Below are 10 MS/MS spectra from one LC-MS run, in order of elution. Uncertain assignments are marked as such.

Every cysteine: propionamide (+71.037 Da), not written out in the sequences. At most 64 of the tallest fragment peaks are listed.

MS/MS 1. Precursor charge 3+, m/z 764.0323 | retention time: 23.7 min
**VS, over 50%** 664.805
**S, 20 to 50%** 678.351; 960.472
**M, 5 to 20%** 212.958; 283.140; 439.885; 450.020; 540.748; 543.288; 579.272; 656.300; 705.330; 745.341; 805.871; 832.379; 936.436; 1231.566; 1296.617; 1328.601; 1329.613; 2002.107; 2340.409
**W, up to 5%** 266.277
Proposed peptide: TGKEYVPGQPPSSQSSDSSPPR with an M+2 precursor, 0.90
Formula: C96H150N28O37
Share of listed intensity explained: 77%
Bonds covered: 7 of 21
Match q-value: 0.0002
Species: Bos taurus
Fragment matches: 283.14 int PGQ | 543.29 y5 | 579.27 b5 | 656.30 y13-NH3++ | 664.81 y13++ | 678.35 b6 | 745.34 y7 | 805.87 y16++ | 832.38 y8 | 960.47 b9 | 1231.57 y12 | 1328.60 y13 | 1329.61 y13 13C

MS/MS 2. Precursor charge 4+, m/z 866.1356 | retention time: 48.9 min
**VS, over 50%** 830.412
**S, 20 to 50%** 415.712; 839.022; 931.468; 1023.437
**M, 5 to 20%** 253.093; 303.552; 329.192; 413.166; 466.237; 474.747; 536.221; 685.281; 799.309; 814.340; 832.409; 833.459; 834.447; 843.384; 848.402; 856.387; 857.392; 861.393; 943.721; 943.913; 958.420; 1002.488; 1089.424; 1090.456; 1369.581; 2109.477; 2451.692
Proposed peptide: DHGFEVESTSPEDKTPSSDPEADATPFQEGPR with an M+2 precursor, 0.90
Formula: C146H215N39O59
Share of listed intensity explained: 59%
Bonds covered: 8 of 31
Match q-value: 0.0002
Species: Bos taurus
Fragment matches: 253.09 b2 | 329.19 y3 | 413.17 int DPEA | 415.71 y7++ | 466.24 y8++ | 536.22 b10-H2O++ | 685.28 b6 | 814.34 b7 | 830.41 y7 | 843.38 y16-H2O++ | 861.39 precursor-NH3++++ | 931.47 y8 | 1002.49 y9 | 1023.44 b19++

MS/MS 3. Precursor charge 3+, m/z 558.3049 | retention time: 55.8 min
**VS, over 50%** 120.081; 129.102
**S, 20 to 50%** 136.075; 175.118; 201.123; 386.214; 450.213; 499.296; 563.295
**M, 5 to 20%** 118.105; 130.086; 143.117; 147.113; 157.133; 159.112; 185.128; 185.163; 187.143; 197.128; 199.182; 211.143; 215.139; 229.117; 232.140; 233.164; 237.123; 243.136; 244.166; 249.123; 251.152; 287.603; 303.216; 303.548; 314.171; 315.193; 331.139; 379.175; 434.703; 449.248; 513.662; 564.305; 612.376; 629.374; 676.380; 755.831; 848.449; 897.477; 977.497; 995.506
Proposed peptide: TYKPGSLTFLLAM(+15.99)GR with an M+2 precursor, 0.99
Formula: C76H123N19O21S
Share of listed intensity explained: 40%
Bonds covered: 7 of 14
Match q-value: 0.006
Fragment matches: 120.08 immonium F | 136.08 immonium Y | 175.12 y1 | 232.14 y2 | 237.12 a2 | 379.18 y3 | 386.21 y4-CH4SO | 450.21 y4 | 499.30 y5-CH4SO | 563.30 y5 | 676.38 y6 | 848.45 b8

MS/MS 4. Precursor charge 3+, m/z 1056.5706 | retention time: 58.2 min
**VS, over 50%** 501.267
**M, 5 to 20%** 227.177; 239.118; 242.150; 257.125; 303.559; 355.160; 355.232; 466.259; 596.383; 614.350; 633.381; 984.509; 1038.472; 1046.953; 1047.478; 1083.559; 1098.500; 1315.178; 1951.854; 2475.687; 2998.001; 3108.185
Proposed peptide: LLQIAGISPHGNALGASVQQQVNQQIPQEK with an M+1 precursor, 0.50
Fragment matches: 227.18 b2 | 242.15 int LQ | 257.13 int QQ | 355.16 int PQE | 355.23 b3 | 501.27 y4 | 596.38 b6 | 614.35 y5 | 984.51 y8 | 1083.56 y9

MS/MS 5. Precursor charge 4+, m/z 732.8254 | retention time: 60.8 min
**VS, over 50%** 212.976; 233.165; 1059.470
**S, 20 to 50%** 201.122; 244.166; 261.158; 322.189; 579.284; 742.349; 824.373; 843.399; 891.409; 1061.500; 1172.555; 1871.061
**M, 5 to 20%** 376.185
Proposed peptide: LFEGENEHLSSM(+15.99)NSYLSETYQEFR with an M+2 precursor, 0.50; alternatively LFEGENEHLSSM(+15.99)N(+0.98)SYLSETYQEFR with an M+1 precursor, 0.20; alternatively LFEGEN(+0.98)EHLSSM(+15.99)NSYLSETYQEFR with an M+1 precursor, 0.20
The 1 Da shift has two readings: isotope or deamidation.
Species: Bos taurus
Fragment matches (best match): 201.12 int LS | 233.17 a2 | 261.16 b2 | 322.19 y2 | 579.28 y4 | 742.35 y5 | 843.40 y6 | 1059.47 y8 | 1172.56 y9

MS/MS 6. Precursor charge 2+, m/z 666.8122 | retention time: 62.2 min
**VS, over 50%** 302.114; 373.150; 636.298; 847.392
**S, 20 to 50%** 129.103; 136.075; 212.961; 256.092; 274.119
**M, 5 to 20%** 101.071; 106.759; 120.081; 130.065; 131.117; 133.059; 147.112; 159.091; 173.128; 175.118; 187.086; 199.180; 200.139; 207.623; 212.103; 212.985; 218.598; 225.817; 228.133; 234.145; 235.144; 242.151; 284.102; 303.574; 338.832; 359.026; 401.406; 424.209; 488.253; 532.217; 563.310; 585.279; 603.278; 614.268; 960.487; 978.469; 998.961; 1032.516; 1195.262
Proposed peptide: DWALPNPSW(+31.99)SK, 0.85
Formula: C61H85N15O19
Share of listed intensity explained: 55%
Bonds covered: 6 of 10
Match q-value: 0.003
Species: Bos taurus
Fragment matches: 129.10 y1-H2O | 147.11 y1 | 159.09 immonium W | 212.10 int PN | 234.15 y2 | 274.12 a2 | 284.10 b2-H2O | 302.11 b2 | 373.15 b3 | 636.30 y5 | 847.39 y7 | 960.49 y8

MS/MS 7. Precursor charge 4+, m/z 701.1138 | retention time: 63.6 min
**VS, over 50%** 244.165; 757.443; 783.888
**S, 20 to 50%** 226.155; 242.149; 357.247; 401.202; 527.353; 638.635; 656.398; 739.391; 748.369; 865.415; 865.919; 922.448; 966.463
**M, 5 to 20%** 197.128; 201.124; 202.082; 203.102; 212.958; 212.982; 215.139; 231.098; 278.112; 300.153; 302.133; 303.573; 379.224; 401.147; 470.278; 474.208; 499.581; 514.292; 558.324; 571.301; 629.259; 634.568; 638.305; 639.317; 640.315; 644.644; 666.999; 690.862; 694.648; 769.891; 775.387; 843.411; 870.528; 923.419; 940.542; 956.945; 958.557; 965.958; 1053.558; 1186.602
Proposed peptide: IQFHNVKPECLDAYNSLTEAVLPK with an M+1 precursor, 0.99
Formula: C126H198N32O38S
Share of listed intensity explained: 79%
Bonds covered: 14 of 23
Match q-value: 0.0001
Species: Bos taurus
Fragment matches: 197.13 int LT-H2O | 201.12 int SL | 202.08 int NS | 203.10 int TE-CO | 215.14 int LT | 226.16 y2-H2O | 231.10 int TE | 242.15 b2 | 244.17 y2 | 278.11 int YN | 300.15 int LDA | 302.13 int TEA | 357.25 y3 | 379.22 y7++ | 401.15 int PEC | 401.20 int TEAV | 470.28 y9-H2O++ | 527.35 y5 | 629.26 int PECLD | 640.32 b5 | 656.40 y6 | 690.86 b11++ | 739.39 b6 | 748.37 b12++ | 757.44 y7 | 783.89 b13++ | 865.42 b14++ | 865.92 b14++ 13C | 870.53 y8 | 922.45 b15++ | 940.54 y9-NH3 | 956.95 b16-H2O++ | 965.96 b16++ | 966.46 b16++ 13C

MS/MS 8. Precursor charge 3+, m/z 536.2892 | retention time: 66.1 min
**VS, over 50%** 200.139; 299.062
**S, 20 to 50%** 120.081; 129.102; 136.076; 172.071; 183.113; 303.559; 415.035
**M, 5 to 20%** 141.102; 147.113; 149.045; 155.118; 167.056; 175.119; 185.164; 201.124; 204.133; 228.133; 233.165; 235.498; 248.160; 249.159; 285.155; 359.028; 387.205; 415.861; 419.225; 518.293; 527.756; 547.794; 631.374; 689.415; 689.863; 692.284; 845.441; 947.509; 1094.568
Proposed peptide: NIGNLFEEAEKLTK with an M+1 precursor, 0.99
Formula: C71H116N18O24
Share of listed intensity explained: 37%
Bonds covered: 7 of 13
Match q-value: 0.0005
Species: Bos taurus
Fragment matches: 120.08 immonium F | 129.10 y1-H2O | 147.11 y1 | 200.14 a2 | 228.13 b2 | 248.16 y2 | 285.16 b3 | 547.79 y9++ | 689.42 y6 | 689.86 y12++ | 947.51 y8 | 1094.57 y9

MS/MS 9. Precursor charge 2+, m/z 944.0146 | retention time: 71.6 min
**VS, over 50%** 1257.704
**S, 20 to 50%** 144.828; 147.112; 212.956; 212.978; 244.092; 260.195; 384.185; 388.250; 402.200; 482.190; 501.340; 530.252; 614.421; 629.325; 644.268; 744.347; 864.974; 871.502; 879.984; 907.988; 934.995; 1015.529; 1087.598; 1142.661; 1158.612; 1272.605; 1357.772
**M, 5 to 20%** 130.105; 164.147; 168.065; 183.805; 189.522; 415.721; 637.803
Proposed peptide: ASKDQVDTAVQELLQLK with an M+1 precursor, 0.99
Formula: C81H140N22O29
Share of listed intensity explained: 53%
Bonds covered: 10 of 16
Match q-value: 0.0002
Species: Bos taurus
Fragment matches: 147.11 y1 | 244.09 int DQ | 260.20 y2 | 384.19 b4-H2O | 388.25 y3 | 402.20 b4 | 501.34 y4 | 530.25 b5 | 614.42 y5 | 629.33 b6 | 744.35 b7 | 907.99 y16++ | 935.00 precursor-NH3++ | 1142.66 y10 | 1257.70 y11 | 1272.61 b12

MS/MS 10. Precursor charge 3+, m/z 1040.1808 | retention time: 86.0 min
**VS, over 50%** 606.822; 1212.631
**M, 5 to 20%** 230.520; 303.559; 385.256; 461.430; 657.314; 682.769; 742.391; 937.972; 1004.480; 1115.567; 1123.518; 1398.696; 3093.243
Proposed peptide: VDIWSLGIMAIEM(+15.99)IEGEPPYLNENPLR with an M+3 precursor, 0.25; alternatively VDIWSLGIM(+15.99)AIEMIEGEPPYLNENPLR with an M+3 precursor, 0.25; alternatively VDIW(+15.99)SLGIMAIEMIEGEPPYLNENPLR with an M+3 precursor, 0.05
These differ only in where the modification sits.
Fragment matches (best match): 385.26 y3 | 606.82 y10++ | 742.39 y6 | 1115.57 y9 | 1212.63 y10 | 1398.70 y12

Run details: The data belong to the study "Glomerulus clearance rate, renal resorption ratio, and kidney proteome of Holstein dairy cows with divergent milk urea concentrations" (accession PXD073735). Sample: Bos taurus. The sample: strain: German Holstein; material: kidney cortex and medulla; medium: total mixed ration, 15% crude protein. Digestion was done with trypsin. Acquired on Q Exactive HF.